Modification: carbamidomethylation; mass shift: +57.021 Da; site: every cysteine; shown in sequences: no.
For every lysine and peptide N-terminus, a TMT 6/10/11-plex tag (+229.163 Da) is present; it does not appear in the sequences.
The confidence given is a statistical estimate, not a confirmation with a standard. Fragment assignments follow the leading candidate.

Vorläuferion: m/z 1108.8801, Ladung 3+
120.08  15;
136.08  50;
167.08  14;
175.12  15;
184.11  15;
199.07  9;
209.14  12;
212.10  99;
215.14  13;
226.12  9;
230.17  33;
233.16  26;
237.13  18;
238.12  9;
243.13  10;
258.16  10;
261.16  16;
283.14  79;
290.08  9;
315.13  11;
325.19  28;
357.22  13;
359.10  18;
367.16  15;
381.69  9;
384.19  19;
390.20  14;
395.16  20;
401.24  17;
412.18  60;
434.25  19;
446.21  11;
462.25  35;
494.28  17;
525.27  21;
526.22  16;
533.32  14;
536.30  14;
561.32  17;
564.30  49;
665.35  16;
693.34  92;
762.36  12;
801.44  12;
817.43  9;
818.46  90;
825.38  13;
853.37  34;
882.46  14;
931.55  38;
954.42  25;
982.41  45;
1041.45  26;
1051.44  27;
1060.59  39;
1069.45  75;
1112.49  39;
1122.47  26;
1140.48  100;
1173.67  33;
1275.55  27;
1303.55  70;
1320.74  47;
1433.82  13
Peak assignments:
175.12 → y1 +R
882.46 → y7
401.24 → b3 +GGG
564.30 → b4 +Y
693.34 → b5 +E
853.37 → b6 +C
982.41 → b7 +E
1069.45 → b8 +S
1140.48 → b9 +A
1303.55 → b10 +Y
258.16 → y2-CH4SO
357.22 → y3-CH4SO
494.28 → y4-CH4SO
818.46 → y7-CH4SO
931.55 → y8-CH4SO
1060.59 → y9-CH4SO
1173.67 → y10-CH4SO
1320.74 → y11-CH4SO
1433.82 → y12-CH4SO
1051.44 → b8-H2O
1122.47 → b9-H2O
536.30 → a4
665.35 → a5
825.38 → a6
954.42 → a7
1041.45 → a8
1112.49 → a9
1275.55 → a10
283.14 → int(PNA)
315.13 → int(NAE)
325.19 → int(IPN)
390.20 → int(FLE)
412.18 → int(PNAE)
446.21 → int(AYPN)
462.25 → int(PNIH)
525.27 → int(PNAEL)
561.32 → int(PNIHV)
120.08 → imm(F)
136.08 → imm(Y)
230.17 → intact tag
Interpretation: GGGYECESAYPNAELIFLEIPNIHVM(ox)R
ID confidence: strong
Mass error: +0.8 ppm
Bonds covered: 10 of 26
Measured neutral mass: 3323.618 Da
Order not fixed by the main ion series: G1-G3, P11-I20, P21-M26

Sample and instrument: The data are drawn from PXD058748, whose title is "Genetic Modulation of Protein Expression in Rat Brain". The biological material was derived from Rattus norvegicus. The sample: material: whole brain. Digested with trypsin. Acquisition: HCD on Orbitrap Fusion.